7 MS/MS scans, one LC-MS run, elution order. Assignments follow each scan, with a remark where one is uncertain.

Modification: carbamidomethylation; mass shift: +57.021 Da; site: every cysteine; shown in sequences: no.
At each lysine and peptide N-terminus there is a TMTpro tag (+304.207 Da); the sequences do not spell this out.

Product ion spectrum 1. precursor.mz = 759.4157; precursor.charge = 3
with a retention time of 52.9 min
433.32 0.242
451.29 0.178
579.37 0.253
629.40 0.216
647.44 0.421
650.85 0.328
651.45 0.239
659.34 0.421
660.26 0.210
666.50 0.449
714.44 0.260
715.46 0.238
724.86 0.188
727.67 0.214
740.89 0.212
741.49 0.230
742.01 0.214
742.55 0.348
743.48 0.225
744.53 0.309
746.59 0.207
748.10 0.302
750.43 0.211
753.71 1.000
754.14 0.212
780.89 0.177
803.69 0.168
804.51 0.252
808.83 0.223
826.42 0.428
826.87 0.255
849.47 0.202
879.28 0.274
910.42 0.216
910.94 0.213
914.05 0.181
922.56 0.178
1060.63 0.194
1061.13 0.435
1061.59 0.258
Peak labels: no ion series assigned
Top hit: none found

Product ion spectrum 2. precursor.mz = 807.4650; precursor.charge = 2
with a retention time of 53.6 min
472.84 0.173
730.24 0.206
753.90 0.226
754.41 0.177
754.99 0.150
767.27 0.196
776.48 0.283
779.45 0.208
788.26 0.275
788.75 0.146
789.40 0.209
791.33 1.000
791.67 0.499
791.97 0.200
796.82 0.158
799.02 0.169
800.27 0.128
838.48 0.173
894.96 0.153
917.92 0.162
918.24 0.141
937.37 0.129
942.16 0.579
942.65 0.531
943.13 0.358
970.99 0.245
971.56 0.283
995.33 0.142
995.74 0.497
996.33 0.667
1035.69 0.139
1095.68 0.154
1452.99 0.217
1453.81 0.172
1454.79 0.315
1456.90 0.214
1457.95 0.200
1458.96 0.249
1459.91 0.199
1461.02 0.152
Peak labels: no ion series assigned
Top hit: unknown

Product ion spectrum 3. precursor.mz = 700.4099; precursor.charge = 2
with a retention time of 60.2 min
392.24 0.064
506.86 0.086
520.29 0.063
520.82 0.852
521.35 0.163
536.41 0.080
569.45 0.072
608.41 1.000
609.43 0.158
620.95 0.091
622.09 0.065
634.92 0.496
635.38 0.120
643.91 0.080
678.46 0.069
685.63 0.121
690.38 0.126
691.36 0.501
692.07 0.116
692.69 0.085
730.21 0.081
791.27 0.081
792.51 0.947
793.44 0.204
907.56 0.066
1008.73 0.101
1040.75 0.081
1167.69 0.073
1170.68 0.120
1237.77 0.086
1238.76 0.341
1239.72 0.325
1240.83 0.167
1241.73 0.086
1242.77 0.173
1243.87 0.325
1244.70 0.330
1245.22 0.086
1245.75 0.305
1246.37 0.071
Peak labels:
| m/z | ion |
|---|---|
| 792.51 | y4 |
| 907.56 | y5 |
| 1008.73 | y6 |
| 392.24 | b1 |
| 608.41 | b3 |
| 1040.75 | b4 |
| 520.82 | b4^2 |
| 569.45 | b5^2 |
| 634.92 | b6^2 |
| 691.36 | precursor-H2O^2 |
| 609.43 | b3 13C |
| 793.44 | y4 13C |
Top hit: STDKPML - fairly high, 90%
Mods: only the fixed ones | Chemical formula: C49[13C]14H108N10[15N]4O18S

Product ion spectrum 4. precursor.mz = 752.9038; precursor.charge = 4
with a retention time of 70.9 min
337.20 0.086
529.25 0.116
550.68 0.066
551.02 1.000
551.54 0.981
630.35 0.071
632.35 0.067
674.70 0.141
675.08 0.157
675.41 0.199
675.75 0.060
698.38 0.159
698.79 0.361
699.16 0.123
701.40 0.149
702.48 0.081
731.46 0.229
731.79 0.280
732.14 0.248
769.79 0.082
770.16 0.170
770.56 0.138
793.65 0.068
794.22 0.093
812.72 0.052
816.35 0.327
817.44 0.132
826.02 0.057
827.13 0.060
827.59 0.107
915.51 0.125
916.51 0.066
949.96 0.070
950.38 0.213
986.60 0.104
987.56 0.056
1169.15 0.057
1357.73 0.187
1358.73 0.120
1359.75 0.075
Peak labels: no ion series assigned
Top hit: none found

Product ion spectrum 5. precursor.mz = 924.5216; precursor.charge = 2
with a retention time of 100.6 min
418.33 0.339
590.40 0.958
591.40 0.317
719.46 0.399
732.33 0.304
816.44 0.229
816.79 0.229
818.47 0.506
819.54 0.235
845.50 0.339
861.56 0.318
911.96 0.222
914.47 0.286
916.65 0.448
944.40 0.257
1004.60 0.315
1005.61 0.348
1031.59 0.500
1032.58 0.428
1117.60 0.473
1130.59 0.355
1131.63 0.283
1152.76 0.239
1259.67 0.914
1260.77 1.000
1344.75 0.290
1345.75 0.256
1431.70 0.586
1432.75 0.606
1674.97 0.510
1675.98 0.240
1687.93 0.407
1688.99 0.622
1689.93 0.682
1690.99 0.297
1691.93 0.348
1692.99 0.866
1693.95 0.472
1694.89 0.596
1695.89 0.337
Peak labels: no ion series assigned
Top hit: none found

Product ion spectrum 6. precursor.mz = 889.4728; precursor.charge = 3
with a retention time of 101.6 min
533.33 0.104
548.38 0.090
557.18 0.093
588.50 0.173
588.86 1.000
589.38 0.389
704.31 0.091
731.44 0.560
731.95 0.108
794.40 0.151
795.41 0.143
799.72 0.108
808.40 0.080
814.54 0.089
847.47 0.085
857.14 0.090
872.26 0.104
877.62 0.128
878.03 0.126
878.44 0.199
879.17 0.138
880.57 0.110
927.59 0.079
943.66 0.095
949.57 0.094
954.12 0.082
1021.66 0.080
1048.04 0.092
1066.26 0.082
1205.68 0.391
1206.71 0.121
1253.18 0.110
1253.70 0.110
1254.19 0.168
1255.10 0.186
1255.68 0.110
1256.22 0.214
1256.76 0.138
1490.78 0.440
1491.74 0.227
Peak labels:
| m/z | ion |
|---|---|
| 548.38 | y2 |
| 588.86 | y7^2 |
| 731.44 | y10^2 |
| 533.33 | b2 |
| 1205.68 | b7 |
| 1490.78 | b10 |
| 794.40 | b11^2 |
| 949.57 | a5 |
| 1206.71 | b7 13C |
| 1491.74 | b10 13C |
Top hit: EVWEELDGLDPNRFNPK - low, 45%

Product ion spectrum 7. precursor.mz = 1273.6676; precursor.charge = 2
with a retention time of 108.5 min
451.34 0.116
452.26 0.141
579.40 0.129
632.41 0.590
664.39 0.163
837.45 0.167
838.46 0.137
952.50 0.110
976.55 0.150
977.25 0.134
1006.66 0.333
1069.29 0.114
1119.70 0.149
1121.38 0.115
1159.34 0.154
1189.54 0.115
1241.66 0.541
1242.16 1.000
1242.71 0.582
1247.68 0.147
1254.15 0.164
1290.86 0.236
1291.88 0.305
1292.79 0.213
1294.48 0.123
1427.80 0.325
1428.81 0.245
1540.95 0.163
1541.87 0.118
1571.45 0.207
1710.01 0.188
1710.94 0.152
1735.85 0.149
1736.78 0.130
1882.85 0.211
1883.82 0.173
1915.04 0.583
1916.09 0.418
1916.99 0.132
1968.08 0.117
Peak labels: no ion series assigned
Top hit: not identified

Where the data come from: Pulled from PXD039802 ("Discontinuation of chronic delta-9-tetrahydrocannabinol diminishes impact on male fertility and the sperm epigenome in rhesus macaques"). The biological material was derived from Macaca mulatta. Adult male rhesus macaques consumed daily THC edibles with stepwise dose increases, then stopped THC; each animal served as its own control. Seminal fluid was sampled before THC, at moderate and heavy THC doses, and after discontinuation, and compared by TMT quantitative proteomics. Recorded for this sample: run type: fraction series; material: seminal fluid; mixed conditions: pre-THC, moderate THC, heavy THC and post-discontinuation samples plus pooled reference. The proteins had been digested by trypsin. The instrument used was Orbitrap Fusion. Fragments were measured at unit resolution, so match them within 0.5 m/z.